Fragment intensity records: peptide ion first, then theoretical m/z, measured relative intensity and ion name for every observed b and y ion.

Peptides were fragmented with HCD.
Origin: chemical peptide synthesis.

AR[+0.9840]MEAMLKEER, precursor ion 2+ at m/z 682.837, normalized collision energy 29
<pre>
(175.12 100) "y1"
(229.13 320) "b2"
(304.16 230) "y2"
(360.17 80) "b3"
(433.20 140) "y3"
(438.73 70) "y7^2"
(489.21 30) "b4"
(503.26 60) "y8^2"
(560.25 30) "b5"
(561.30 200) "y4"
(568.78 579) "y9^2"
(647.32 50) "y10^2"
(691.29 10) "b6"
(805.42 330) "y6"
(876.46 390) "y7"
(1005.50 450) "y8"
(1061.51 50) "b9"
(1136.54 999) "y9"
</pre>

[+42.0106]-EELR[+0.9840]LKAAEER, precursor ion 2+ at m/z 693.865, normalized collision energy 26
<pre>
(175.12 250) "y1"
(301.10 539) "b2"
(304.16 789) "y2"
(414.19 629) "b3"
(433.20 140) "y3"
(487.27 250) "y8^2"
(504.24 330) "y4"
(543.82 529) "y9^2"
(571.27 170) "b4"
(575.28 809) "y5"
(608.34 759) "y10^2"
(684.36 310) "b5"
(703.37 829) "y6"
(816.46 999) "y7"
(883.49 110) "b7"
(973.54 270) "y8"
(1083.57 260) "b9"
</pre>

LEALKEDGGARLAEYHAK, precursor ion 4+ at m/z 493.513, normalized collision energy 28
<pre>
(147.11 40) "y1"
(218.15 80) "y2"
(243.13 240) "b2"
(314.17 40) "b3"
(355.21 20) "y3"
(391.54 20) "y11^3"
(515.60 260) "y14^3"
(518.27 40) "y4"
(553.29 160) "y15^3"
(558.30 20) "y10^2"
(576.97 999) "y16^3"
(586.81 200) "y11^2"
(619.99 769) "y17^3"
(644.33 140) "y12^2"
(708.85 360) "y13^2"
(772.89 300) "y14^2"
(829.44 40) "y15^2"
(856.44 20) "b8"
</pre>

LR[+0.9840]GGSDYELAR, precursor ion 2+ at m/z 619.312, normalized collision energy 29
<pre>
(175.12 30) "y1"
(246.16 30) "y2"
(271.18 110) "b2"
(359.24 50) "y3"
(484.23 10) "y9^2"
(488.28 40) "y4"
(562.77 10) "y10^2"
(651.35 70) "y5"
(766.37 70) "y6"
(853.41 60) "y7"
(910.43 80) "y8"
(967.45 999) "y9"
</pre>